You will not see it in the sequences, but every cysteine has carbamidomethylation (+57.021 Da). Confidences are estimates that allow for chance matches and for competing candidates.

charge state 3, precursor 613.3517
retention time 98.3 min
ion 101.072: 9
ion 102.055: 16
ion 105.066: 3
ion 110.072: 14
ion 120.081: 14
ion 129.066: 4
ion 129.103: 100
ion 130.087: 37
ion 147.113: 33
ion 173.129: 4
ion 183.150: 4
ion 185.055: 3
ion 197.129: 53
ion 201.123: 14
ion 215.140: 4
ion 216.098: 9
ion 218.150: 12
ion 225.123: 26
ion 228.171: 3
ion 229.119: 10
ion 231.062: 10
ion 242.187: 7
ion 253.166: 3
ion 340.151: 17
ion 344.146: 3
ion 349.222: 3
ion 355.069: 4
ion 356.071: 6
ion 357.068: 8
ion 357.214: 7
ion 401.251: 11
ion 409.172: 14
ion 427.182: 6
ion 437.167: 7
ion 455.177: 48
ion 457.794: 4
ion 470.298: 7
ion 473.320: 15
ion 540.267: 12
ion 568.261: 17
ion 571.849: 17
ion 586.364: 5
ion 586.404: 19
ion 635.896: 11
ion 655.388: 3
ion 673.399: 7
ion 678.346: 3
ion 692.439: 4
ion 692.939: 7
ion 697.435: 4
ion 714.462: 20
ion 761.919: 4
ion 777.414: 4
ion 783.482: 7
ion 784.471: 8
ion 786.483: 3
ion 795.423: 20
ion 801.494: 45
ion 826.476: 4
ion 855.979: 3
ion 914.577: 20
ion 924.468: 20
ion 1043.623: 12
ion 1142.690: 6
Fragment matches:
y1: 147.113
y2: 218.150
y4: 473.320
y5: 586.404
y6: 714.462
y7: 801.494
y7++: 401.251
y8: 914.577
y8++: 457.794
y9: 1043.623
y10: 1142.690
y10++: 571.849
y11++: 635.896
y12++: 692.439
b2: 225.123
b3: 340.151
b4: 455.177
b5: 568.261
b7: 795.423
b8: 924.468
y1-H2O: 129.103
y1-NH3: 130.087
y2-NH3: 201.123
y6-NH3: 697.435
y6-NH3++: 349.222
y7-H2O: 783.482
y7-NH3: 784.471
b4-H2O: 437.167
b6-H2O: 678.346
b7-H2O: 777.414
a2: 197.129
a4: 427.182
a5: 540.267
int(SQ): 216.098
int(KV): 228.171
int(LD): 229.119
int(DD): 231.062
int(LK): 242.187
int(LDD): 344.146
int(DLK): 357.214
int(LKVE): 470.298
imm. Q: 101.072
imm. E: 102.055
Sequence: (-17.03)-QLDDLKVELSQLRVAK (confidence 99%)
Formula: C81H140N22O26
Error: +1.3 ppm
Source protein: Large ribosomal subunit protein uL29 (Rpl35, Q6ZWV7)
Protein positions: 20-35
Protein's organism: Mus musculus
Precursor neutral mass: 1837.033 Da
Residues whose order the peaks leave open: Q1-L2, R13-V14

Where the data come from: Sampled organism(s): Mus musculus. The proteins had been digested by trypsin. Fragmentation = HCD.